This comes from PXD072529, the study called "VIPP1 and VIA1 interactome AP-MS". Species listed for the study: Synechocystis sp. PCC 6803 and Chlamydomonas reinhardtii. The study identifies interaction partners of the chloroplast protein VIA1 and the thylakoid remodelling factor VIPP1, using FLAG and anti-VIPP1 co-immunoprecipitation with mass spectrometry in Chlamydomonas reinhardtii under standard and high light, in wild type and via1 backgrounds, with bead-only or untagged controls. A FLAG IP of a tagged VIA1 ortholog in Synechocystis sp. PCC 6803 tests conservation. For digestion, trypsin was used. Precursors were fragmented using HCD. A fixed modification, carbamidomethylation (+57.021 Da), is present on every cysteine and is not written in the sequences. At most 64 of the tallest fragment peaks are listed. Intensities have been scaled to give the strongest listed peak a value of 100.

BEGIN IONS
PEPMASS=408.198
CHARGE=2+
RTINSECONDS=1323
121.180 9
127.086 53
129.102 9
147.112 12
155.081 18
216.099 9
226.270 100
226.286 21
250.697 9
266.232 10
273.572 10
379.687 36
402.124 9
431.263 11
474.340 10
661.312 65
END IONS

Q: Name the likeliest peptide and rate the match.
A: GPDDNGIK (firm)

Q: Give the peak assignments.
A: 147.112: y1 | 431.263: y4 | 661.312: y6 | 379.687: y7++ | 155.081: b2 | 129.102: y1-H2O | 127.086: a2 | 402.124: int. DDNG

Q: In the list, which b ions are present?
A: b2.

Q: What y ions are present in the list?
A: y1, y4, y6 and y7.